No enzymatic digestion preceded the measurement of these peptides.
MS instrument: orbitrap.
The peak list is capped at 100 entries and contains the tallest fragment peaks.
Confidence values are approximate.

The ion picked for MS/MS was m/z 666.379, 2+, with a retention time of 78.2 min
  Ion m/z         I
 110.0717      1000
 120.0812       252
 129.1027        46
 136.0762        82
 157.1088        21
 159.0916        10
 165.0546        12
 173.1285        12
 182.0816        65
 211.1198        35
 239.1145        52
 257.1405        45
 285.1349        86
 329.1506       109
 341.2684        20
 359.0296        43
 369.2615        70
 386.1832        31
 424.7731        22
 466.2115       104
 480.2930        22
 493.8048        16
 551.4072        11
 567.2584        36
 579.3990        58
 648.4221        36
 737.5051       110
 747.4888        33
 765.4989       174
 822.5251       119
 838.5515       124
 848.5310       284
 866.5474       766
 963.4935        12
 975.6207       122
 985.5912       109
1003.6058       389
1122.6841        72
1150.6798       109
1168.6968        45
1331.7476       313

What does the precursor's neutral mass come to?
1330.743 Da, the result of (m/z minus 1.00728) times 2.

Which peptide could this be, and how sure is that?
RVLPLSVTHFY
Estimated probability: 99%

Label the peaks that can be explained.
182.0816 y1 +Y, 329.1506 y2 +F, 466.2115 y3 +H, 567.2584 y4 +T, 963.4935 y8, 369.2615 b3 +RVL, 579.3990 b5 +PL, 765.4989 b7 +SV, 866.5474 b8 +T, 1003.6058 b9 +H, 1150.6798 b10 +F, 648.4221 b6-18, 747.4888 b7-18, 848.5310 b8-18, 424.7731 b8-18^2, 985.5912 b9-18, 341.2684 a3, 551.4072 a5, 737.5051 a7, 838.5515 a8, 1122.6841 a10, 1331.7476 precursor, 211.1198 int. TH-28, 239.1145 int. TH, 257.1405 int. HF-28, 285.1349 int. HF, 386.1832 int. THF, 110.0717 immonium H, 120.0812 immonium F, 136.0762 immonium Y